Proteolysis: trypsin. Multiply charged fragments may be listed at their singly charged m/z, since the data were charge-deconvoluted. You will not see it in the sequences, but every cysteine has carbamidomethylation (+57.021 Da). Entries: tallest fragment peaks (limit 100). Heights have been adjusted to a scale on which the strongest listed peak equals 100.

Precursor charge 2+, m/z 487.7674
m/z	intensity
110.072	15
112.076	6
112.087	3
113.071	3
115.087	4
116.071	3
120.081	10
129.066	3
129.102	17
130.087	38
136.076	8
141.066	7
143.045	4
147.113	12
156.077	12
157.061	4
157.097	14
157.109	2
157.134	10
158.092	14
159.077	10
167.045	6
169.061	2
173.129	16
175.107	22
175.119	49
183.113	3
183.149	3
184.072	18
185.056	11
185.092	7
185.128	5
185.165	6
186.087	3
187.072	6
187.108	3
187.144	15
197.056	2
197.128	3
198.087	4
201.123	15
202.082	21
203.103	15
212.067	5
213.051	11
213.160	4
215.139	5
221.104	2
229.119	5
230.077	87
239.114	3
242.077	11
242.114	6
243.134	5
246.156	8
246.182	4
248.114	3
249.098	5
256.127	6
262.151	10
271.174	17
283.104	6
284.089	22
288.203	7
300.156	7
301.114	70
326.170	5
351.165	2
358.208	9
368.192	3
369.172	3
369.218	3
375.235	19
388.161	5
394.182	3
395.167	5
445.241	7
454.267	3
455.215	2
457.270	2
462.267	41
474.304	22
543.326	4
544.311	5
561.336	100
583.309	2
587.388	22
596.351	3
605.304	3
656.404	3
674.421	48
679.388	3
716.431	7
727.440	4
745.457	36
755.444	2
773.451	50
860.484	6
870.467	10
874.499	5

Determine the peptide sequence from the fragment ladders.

The precursor ion at m/z 487.7674 carries charge 2+, so its neutral mass is 973.520 Da.

Reading the y ions from the C-terminus, with water plus a proton (19.018) as the start:
y1 175.119: +156.101 = R
y2 288.203: +113.084 = L/I
y3 375.235: +87.032 = S
y4 462.267: +87.032 = S
y5 561.336: +99.069 = V
y6 674.421: +113.085 = L/I
y7 745.457: +71.036 = A
y8 860.484: +115.027 = D
Beyond the last y ion, up to the whole peptide (MH+): 114.04 = N

b-ion series, N-terminus onward, starting at 1.007 (a proton):
b2 230.077: +229.070 = a mass that would fit D + N
b3 301.114: +71.037 = A

Spectrum assigned to NDAIVSSLR (calc. 973.519 Da). The ladders do not distinguish L from I.

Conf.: 0.99
Peak assignments: 112.087 -> R-NH3 immonium, 157.109 -> y1-H2O, 157.134 -> internal-AI-CO, 158.092 -> y1-NH3, 159.077 -> internal-DA-CO, 173.129 -> internal-SL-CO, 175.119 -> y1, 183.113 -> internal-SL-H2O, 185.128 -> internal-AI, 185.165 -> internal-IV-CO, 187.072 -> internal-DA, 187.108 -> internal-VS, 201.123 -> internal-SL, 202.082 -> a2, 212.067 -> b2-H2O, 213.051 -> b2-NH3, 213.160 -> internal-IV, 230.077 -> b2, 271.174 -> y2-NH3, 283.104 -> b3-H2O, 284.089 -> b3-NH3, 288.203 -> y2, 300.156 -> internal-DAI, 301.114 -> b3, 358.208 -> y3-NH3, 375.235 -> y3, 445.241 -> y4-NH3, 462.267 -> y4, 543.326 -> y5-H2O, 544.311 -> y5-NH3, 561.336 -> y5, 656.404 -> y6-H2O, 674.421 -> y6, 727.440 -> y7-H2O, 745.457 -> y7, 860.484 -> y8